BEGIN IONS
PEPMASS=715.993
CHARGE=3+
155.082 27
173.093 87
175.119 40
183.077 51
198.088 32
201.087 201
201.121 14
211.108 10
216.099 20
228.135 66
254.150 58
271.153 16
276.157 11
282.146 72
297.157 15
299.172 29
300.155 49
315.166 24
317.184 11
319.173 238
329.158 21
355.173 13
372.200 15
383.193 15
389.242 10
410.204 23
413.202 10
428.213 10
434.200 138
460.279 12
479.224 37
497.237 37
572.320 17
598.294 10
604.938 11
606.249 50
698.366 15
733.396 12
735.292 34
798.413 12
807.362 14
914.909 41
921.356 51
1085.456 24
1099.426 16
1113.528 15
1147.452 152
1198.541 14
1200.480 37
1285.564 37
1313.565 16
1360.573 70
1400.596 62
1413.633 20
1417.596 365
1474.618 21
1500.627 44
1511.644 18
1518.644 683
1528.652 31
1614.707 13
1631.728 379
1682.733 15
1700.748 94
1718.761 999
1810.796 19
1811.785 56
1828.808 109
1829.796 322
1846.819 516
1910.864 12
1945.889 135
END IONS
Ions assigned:
  173.09 a2
  175.12 y1
  183.08 b2-H2O
  198.09 int QS-H2O
  201.09 b2
  216.10 int QS
  228.14 int VQ
  271.15 int GGR
  282.15 b3-H2O
  297.16 int VQS-H2O
  299.17 int AVQ
  300.16 b3
  315.17 int VQS
  319.17 y3
  372.20 int TGGR
  410.20 b4-H2O
  428.21 b4
  434.20 y4
  497.24 b5-H2O
  606.25 y6
  735.29 y7
  807.36 y16-H2O^2+
  914.91 y18-H2O^2+
  921.36 y9
  1147.45 y11
  1360.57 y13
  1417.60 y14
  1500.63 y15-H2O
  1518.64 y15
  1614.71 y16-NH3
  1631.73 y16
  1700.75 y17-H2O
  1718.76 y17
  1828.81 y18-H2O
  1829.80 y18-NH3
  1846.82 y18
  1945.89 y19
Rank 1: EAVQSLTGGRPEGEEGDDGSR
How sure: 0.99
Modified residues: none | Formula: C84H136N28O38 | Monoisotopic mass: 2144.9570 Da | Bonds covered: 14 of 20 | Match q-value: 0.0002 | Residues the ladder does not order: E1-A2, G9-R10, P11-E12, G13-E14, G16-D17, G19-S20

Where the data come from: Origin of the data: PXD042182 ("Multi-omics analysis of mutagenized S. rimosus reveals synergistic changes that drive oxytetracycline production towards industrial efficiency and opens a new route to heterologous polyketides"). Sample: Streptomyces rimosus subsp. rimosus. The sample: material: cells. Proteolysis was carried out with trypsin. Mass spectrometer used: Q Exactive HF. Where isotope peaks gave a fragment's charge, it was converted to its singly charged m/z.